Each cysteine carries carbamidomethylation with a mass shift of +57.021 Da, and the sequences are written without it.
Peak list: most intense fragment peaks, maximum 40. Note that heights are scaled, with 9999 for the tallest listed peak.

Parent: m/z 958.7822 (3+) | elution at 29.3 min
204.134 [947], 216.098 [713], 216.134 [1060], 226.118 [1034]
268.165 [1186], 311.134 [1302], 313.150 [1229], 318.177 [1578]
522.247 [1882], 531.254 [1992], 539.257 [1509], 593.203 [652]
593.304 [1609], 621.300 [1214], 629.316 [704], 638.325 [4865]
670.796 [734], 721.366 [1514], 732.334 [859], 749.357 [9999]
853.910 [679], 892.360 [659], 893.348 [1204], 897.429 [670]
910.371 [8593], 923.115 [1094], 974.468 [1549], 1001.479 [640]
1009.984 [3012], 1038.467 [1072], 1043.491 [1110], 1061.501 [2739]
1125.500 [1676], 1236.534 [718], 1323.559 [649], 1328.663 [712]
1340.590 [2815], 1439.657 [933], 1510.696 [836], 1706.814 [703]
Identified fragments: 204.134: y2, 318.177: y3, 910.371: y8, 1038.467: y9, 1125.500: y10, 1340.590: y12, 670.796: y12²⁺, 1439.657: y13, 1510.696: y14, 1706.814: y16, 853.910: y16²⁺, 897.429: y17²⁺, 1009.984: y19²⁺, 892.360: y8-H2O, 893.348: y8-NH3, 1236.534: y11-NH3, 1323.559: y12-NH3, 1001.479: y19-NH3²⁺, 216.098: QS internal, 216.134: SK internal, 226.118: QP internal, 268.165: PVA internal, 313.150: PQS internal, 593.203: PGCYD internal
What it could be:
1) (+42.01)-QAQQMVQPQSPVAVSQSKPGCYDNGK, high, 90%
Mods: acetylation on the N-terminus; Molecular formula: C120H192N36O42S2; Precursor mass error: -6.6 ppm; Explained intensity: 50%; Cleavages seen: 11 of 25; Protein: Fibronectin (FN1, P02751); Residues: 32-57; Precursor neutral mass: 2873.325 Da; Order not shown by the fragments: Q1-Q7, P8-Q9, P11-V12, S15-Q16, P19-D23, G25-K26

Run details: Organism: Homo sapiens. The sample: strain: primary adipose-derived stem cells; medium: StemPro E8 serum- and albumin-free medium; time: 24 h preconditioning; method: nanoUPLC C18 reversed phase, Q Exactive Plus, positive mode, label-free. Cleavage enzyme: trypsin. Ions fragmented via HCD.